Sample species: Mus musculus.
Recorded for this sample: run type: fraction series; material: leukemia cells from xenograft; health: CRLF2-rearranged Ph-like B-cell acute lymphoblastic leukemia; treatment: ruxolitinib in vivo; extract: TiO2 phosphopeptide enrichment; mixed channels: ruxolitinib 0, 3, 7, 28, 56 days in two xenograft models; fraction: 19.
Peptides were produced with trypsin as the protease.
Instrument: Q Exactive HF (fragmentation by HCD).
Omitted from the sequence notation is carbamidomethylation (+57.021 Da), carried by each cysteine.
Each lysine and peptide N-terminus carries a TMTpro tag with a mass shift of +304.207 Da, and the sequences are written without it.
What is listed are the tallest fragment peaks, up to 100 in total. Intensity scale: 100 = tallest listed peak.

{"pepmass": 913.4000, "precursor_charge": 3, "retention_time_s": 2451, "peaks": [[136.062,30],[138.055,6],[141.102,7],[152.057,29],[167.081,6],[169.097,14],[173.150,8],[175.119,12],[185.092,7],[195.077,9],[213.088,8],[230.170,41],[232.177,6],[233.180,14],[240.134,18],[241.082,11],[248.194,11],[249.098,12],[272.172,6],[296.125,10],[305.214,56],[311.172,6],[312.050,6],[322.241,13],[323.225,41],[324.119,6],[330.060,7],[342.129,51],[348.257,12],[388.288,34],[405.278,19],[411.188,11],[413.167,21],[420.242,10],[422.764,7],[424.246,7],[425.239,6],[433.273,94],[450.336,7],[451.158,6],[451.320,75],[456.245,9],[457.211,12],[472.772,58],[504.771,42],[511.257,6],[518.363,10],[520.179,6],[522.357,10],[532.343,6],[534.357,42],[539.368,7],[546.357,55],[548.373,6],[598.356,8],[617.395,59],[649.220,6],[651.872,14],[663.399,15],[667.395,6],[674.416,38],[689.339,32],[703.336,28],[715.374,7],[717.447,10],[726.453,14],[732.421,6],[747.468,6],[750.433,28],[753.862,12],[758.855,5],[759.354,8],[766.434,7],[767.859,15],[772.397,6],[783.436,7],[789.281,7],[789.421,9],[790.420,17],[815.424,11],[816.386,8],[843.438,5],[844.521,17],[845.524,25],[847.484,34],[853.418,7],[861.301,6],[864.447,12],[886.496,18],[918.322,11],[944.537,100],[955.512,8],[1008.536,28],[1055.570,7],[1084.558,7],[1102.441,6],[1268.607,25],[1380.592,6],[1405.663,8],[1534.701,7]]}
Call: QIAGPDS[Phospho]ES[Phospho]DHEPPSEM[Oxidation]K (99%)
Modifications: phosphorylation on S7, phosphorylation on S9 and oxidation on M17
Formula: C96[13C]14H176N24[15N]4O46P2S
Theoretical neutral mass: 2737.1841 Da
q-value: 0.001
Protein: Non-SMC condensin I complex, subunit G (Ncapg, E9PWG6)
Taxon: Mus musculus
Fragment annotation: 305.214 -> tag ion | 405.278 -> a1 | 411.188 -> internal-EPPS | 424.246 -> y5-64^2 | 433.273 -> b1 | 451.320 -> y1 | 456.245 -> y5^2 | 472.772 -> y6-64^2 | 504.771 -> y6^2 | 518.363 -> a2 | 534.357 -> y2-64 | 546.357 -> b2 | 598.356 -> y2 | 617.395 -> b3 | 663.399 -> y3-64 | 674.416 -> b4 | 750.433 -> y4-64 | 847.484 -> y5-64 | 886.496 -> b6 | 944.537 -> y6-64 | 955.512 -> b7-98 | 1008.536 -> y6 | 1084.558 -> b8-98